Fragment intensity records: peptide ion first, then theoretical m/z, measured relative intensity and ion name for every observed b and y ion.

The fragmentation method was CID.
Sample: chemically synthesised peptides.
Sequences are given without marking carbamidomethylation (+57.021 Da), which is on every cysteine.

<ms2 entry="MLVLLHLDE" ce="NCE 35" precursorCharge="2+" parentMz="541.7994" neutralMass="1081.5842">
<mz_array>245.132 263.087 313.661 344.200 354.217 370.203 376.171 419.737 457.284 468.273 476.279 513.230 570.368 626.314 707.427 739.398 820.511 838.467 935.538 951.551</mz_array>
<intensity_array>35 5 1 22 1 1 5 5 11 13 23 39 7 28 9 52 11 100 19 10</intensity_array>
<label>"b2" "y2" "y5++" "b3" "b6++" "y6++" "y3" "y7++" "b4" "b8++" "y8++" "y4" "b5" "y5" "b6" "y6" "b7" "y7" "b8" "y8"</label>
</ms2>

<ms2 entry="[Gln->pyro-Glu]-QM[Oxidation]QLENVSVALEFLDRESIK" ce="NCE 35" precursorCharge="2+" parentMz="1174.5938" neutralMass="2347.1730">
<mz_array>347.229 387.133 476.271 500.217 625.343 629.260 632.373 710.396 743.303 747.400 753.912 803.446 842.371 860.484 924.989 929.403 936.962 981.531 1001.483 1007.552 1028.472 1044.999 1045.560 1099.509 1101.541 1119.078 1136.595 1212.593 1249.679 1320.716 1341.635 1419.784 1488.704 1506.816 1601.788 1605.885 1719.928 1848.970 1872.916</mz_array>
<intensity_array>2 23 2 19 1 13 54 1 6 11 3 6 100 47 4 6 2 12 1 44 3 4 7 8 5 12 25 2 28 63 1 18 9 58 1 10 11 5 2</intensity_array>
<label>"y3" "b3" "y4" "b4" "y10++" "b5" "y5" "y12++" "b6" "y6" "y13++" "y14++" "b7" "y7" "y16++" "b8" "b16++" "y17++" "b17++" "y8" "b9" "b18++" "y18++" "b10" "b19++" "y19++" "y9" "b11" "y10" "y11" "b12" "y12" "b13" "y13" "b14" "y14" "y15" "y16" "b16"</label>
</ms2>

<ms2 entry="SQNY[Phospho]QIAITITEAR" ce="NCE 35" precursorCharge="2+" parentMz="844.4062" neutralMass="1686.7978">
<mz_array>246.156 375.199 476.246 573.170 589.330 690.378 701.229 736.861 800.890 803.462 814.313 874.499 885.350 987.583 998.434 1099.482 1115.642 1212.566 1313.614 1358.672 1442.656 1472.714 1513.693</mz_array>
<intensity_array>2 3 23 6 16 100 7 7 3 27 19 48 12 12 44 6 11 5 2 3 1 4 1</intensity_array>
<label>"y2" "y3" "y4" "b4" "y5" "y6" "b5" "y12++" "y13++" "y7" "b6" "y8" "b7" "y9" "b8" "b9" "y10" "b10" "b11" "y11" "b12" "y12" "b13"</label>
</ms2>

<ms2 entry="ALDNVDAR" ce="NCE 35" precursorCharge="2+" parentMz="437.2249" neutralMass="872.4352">
<mz_array>175.119 185.128 246.156 300.155 345.164 361.183 401.706 414.198 460.251 513.267 574.294 628.294 689.321 699.331</mz_array>
<intensity_array>4 28 22 11 6 52 10 8 12 17 23 13 100 2</intensity_array>
<label>"y1" "b2" "y2" "b3" "y6++" "y3" "y7++" "b4" "y4" "b5" "y5" "b6" "y6" "b7"</label>
</ms2>